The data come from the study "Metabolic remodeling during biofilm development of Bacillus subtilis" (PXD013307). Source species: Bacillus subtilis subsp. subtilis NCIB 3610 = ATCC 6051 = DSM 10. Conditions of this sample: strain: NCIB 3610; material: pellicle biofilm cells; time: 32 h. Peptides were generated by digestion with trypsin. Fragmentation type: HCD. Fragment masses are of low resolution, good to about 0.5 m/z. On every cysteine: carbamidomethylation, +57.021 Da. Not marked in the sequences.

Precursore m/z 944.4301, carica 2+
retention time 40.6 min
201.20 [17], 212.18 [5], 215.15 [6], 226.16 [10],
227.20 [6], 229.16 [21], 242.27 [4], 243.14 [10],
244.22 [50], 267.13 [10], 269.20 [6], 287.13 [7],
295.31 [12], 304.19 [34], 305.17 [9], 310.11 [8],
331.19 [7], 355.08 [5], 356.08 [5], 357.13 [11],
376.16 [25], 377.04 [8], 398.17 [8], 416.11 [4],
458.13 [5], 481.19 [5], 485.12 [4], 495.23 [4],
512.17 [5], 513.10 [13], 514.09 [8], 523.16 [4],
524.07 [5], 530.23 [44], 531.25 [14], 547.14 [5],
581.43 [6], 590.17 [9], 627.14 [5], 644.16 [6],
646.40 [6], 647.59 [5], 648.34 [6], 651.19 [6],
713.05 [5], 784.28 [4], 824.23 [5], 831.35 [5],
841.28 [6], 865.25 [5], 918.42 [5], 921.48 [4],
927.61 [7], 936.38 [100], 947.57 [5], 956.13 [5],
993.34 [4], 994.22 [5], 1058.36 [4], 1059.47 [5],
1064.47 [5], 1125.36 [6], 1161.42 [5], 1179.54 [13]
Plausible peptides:
  DIFFAPNQNGASNSDYK	99%
Chemical formula: C83H118N22O29; Calculated monoisotopic mass: 1886.8435 Da; Matched intensity: 35%; Source protein: Uncharacterized protein YlbL (ylbL, O34470); Order not fixed by the main ion series: D1-I2, A5-N9, A11-N13, S14-D15, Y16-K17
Marked peaks:
201.20 [17] a2, 212.18 [5] unknown, 215.15 [6] unknown, 226.16 [10] unknown,
227.20 [6] unknown, 229.16 [21] b2, 242.27 [4] unknown, 243.14 [10] unknown,
244.22 [50] unknown, 267.13 [10] unknown, 269.20 [6] unknown, 287.13 [7] unknown,
295.31 [12] unknown, 304.19 [34] unknown, 305.17 [9] unknown, 310.11 [8] y2,
331.19 [7] unknown, 355.08 [5] unknown, 356.08 [5] unknown, 357.13 [11] unknown,
376.16 [25] b3, 377.04 [8] b3 isotope, 398.17 [8] unknown, 416.11 [4] unknown,
458.13 [5] unknown, 481.19 [5] unknown, 485.12 [4] unknown, 495.23 [4] unknown,
512.17 [5] y4, 513.10 [13] unknown, 514.09 [8] unknown, 523.16 [4] b4,
524.07 [5] unknown, 530.23 [44] unknown, 531.25 [14] unknown, 547.14 [5] unknown,
581.43 [6] unknown, 590.17 [9] y11-H2O²⁺, 627.14 [5] unknown, 644.16 [6] unknown,
646.40 [6] unknown, 647.59 [5] unknown, 648.34 [6] unknown, 651.19 [6] unknown,
713.05 [5] unknown, 784.28 [4] y7, 824.23 [5] y8-NH3, 831.35 [5] unknown,
841.28 [6] y8, 865.25 [5] unknown, 918.42 [5] unknown, 921.48 [4] unknown,
927.61 [7] unknown, 936.38 [100] prec-NH3²⁺, 947.57 [5] unknown, 956.13 [5] unknown,
993.34 [4] unknown, 994.22 [5] unknown, 1058.36 [4] unknown, 1059.47 [5] unknown,
1064.47 [5] unknown, 1125.36 [6] unknown, 1161.42 [5] unknown, 1179.54 [13] y11-H2O